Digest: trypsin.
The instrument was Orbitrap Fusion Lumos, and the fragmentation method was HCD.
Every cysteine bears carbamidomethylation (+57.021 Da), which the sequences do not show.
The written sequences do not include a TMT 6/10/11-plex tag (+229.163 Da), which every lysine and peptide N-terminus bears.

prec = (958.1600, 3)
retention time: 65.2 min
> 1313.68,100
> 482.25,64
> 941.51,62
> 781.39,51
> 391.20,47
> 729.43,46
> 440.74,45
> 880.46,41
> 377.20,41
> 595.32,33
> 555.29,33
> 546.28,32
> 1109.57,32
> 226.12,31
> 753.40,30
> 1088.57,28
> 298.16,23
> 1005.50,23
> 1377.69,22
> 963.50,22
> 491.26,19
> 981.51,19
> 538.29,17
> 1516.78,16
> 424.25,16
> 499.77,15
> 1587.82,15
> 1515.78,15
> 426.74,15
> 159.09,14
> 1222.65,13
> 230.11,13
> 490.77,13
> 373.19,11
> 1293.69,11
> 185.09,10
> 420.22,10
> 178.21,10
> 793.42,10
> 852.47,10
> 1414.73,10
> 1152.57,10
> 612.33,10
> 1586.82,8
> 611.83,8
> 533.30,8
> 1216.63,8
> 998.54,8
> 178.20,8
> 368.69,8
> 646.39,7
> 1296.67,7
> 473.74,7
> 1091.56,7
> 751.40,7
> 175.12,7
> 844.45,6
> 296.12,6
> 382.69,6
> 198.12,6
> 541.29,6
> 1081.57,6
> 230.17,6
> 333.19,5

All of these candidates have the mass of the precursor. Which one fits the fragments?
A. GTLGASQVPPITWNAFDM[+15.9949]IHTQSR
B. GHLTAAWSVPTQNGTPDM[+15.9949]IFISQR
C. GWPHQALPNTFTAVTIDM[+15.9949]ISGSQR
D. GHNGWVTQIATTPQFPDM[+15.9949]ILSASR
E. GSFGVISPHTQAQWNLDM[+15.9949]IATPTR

Choose D, GHNGWVTQIATTPQFPDM[+15.9949]ILSASR.

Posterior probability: 0.99
What each peak is:
159.09 imm(W)
175.12 y1
198.12 internal PQ-CO
226.12 internal PQ
230.11 internal TQ
230.17 tag ion
298.16 b4++
333.19 y3
373.19 internal PQF
382.69 b5-NH3++
391.20 b5++
420.22 y4
424.25 b2
440.74 b6++
482.25 b7-H2O++
491.26 b7++
533.30 y5
538.29 b3
546.28 b8-H2O++
555.29 b8++
595.32 b4
611.83 b9++
612.33 b9++ iso1
646.39 y6
729.43 y7-CH4SO
753.40 a5
781.39 b5
793.42 y7
844.45 y8-CH4SO
852.47 a6
880.46 b6
941.51 y9-CH4SO
963.50 b7-H2O
981.51 b7
1005.50 y9
1081.57 a8
1088.57 y10-CH4SO
1091.56 b8-H2O
1109.57 b8
1152.57 y10
1216.63 y11-CH4SO
1222.65 b9
1293.69 b10
1313.68 y12-CH4SO
1377.69 y12
1414.73 y13-CH4SO
1515.78 y14-CH4SO
1516.78 y14-CH4SO iso1
1586.82 y15-CH4SO
1587.82 y15-CH4SO iso1